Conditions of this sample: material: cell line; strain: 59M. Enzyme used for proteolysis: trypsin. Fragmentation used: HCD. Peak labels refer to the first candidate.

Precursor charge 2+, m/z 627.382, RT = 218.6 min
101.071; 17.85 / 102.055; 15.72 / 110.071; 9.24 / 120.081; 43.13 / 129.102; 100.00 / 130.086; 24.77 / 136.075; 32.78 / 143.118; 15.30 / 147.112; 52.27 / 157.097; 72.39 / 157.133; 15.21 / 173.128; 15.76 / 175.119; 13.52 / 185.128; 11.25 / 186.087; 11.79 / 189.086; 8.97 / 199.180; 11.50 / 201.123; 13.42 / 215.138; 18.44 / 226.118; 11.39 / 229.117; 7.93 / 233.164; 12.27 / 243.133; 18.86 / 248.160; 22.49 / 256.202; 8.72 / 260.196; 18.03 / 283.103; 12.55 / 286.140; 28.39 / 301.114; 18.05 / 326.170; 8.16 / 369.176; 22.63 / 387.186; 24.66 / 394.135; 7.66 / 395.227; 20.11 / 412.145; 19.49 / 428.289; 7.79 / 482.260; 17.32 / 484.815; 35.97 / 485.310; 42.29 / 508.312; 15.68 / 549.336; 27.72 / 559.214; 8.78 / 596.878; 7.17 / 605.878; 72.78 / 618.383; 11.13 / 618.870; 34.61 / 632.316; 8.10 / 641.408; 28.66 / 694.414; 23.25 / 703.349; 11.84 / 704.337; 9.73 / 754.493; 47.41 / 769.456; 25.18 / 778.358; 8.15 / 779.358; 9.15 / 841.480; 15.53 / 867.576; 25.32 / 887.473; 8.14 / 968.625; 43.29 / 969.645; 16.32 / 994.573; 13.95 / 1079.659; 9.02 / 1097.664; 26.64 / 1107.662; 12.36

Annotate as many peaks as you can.
101.071 = imm(Q), 102.055 = imm(E), 129.102 = a1, 130.086 = y1-NH3, 147.112 = y1, 157.097 = b1, 215.138 = internal-TL, 226.118 = internal-PQ, 260.196 = y2, 286.140 = b2, 369.176 = b3-H2O, 387.186 = b3, 482.260 = b4-H2O, 484.815 = y8²⁺, 485.310 = y4, 549.336 = y9²⁺, 618.870 = precursor-NH3²⁺, 641.408 = y5, 754.493 = y6, 769.456 = b6, 867.576 = y7, 968.625 = y8, 994.573 = b8, 1079.659 = y9-H2O, 1097.664 = y9

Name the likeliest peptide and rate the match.
(carb)-LETLLRPQLK - near certain, 99%

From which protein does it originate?
Synaptojanin-2 (SYNJ2, O15056), residues 349 to 358.

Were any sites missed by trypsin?
There are none.

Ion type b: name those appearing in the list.
b1, b2, b3, b6 and b8.

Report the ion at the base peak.
The peak at m/z 129.102 belongs to a1, i.e. the first residue (L), charge 1+, minus CO.